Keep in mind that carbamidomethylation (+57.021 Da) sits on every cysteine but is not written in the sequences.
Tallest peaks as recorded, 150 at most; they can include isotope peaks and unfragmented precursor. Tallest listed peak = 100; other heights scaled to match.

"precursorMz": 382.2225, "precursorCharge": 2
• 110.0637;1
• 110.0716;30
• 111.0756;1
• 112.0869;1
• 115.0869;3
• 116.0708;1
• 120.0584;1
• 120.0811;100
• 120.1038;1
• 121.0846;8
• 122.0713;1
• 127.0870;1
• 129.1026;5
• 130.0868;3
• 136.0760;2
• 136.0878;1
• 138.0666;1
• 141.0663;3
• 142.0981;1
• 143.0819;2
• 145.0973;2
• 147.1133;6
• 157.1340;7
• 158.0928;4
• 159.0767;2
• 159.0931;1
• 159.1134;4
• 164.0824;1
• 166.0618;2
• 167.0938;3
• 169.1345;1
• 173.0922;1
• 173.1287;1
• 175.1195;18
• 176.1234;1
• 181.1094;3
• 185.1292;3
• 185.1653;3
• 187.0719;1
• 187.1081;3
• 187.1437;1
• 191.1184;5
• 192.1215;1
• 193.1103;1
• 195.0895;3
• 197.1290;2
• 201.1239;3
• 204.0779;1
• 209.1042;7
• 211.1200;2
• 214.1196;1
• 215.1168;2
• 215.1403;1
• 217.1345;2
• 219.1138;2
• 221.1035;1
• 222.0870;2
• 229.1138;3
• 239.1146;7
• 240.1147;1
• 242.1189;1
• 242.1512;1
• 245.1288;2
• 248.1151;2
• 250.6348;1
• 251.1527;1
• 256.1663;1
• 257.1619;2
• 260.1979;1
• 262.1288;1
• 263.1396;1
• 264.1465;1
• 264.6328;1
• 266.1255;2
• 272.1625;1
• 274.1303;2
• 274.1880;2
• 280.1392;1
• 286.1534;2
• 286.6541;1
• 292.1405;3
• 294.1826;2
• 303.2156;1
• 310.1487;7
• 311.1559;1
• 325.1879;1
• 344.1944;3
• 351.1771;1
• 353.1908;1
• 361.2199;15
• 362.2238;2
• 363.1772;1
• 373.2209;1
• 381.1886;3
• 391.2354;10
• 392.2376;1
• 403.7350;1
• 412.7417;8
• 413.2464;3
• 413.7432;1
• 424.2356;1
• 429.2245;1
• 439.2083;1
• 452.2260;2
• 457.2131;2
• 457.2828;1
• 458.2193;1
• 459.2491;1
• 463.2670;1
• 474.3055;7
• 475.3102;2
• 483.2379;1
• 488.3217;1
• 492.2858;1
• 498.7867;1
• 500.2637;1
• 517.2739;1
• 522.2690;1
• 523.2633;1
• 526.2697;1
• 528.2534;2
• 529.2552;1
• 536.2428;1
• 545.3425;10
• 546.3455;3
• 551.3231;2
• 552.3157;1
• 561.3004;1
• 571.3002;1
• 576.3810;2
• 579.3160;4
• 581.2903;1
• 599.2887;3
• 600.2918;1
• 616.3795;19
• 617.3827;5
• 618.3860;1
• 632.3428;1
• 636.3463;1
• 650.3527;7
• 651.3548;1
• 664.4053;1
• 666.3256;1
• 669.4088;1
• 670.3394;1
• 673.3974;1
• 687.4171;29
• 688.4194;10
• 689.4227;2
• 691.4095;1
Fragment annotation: 120.0811 [imm(F)]; 121.0846 [imm(F) 13C]; 129.1026 [y1-18]; 130.0868 [y1-17]; 147.1133 [y1]; 157.1340 [a2]; 185.1292 [b2]; 272.1625 [b3]; 294.1826 [y2]; 373.2209 [prec-18(2+)]; 391.2354 [y3]; 392.2376 [y3 13C]; 492.2858 [y4]; 561.3004 [y5-18]; 579.3160 [y5]; 632.3428 [y6-18]; 650.3527 [y6]; 651.3548 [y6 13C]
First choice: LASTPFK, probability 99%
PTMs: none
Explained intensity: 32%
Cleavages seen: 6 of 6
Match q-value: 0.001
Source protein: Lamina-associated polypeptide 2, isoform alpha (TMPO, P42166)
Species: Homo sapiens
Order not fixed by the main ion series: none

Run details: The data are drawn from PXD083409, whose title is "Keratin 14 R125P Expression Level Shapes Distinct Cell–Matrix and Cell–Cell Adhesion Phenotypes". Species: Homo sapiens. Sample conditions: material: integrin adhesion complexes from keratinocytes; time: 72 h culture; extract: DTBP-crosslinked integrin adhesion complex isolation, in-gel trypsin digestion. The digest was prepared with trypsin. Acquisition was done on Q Exactive HF.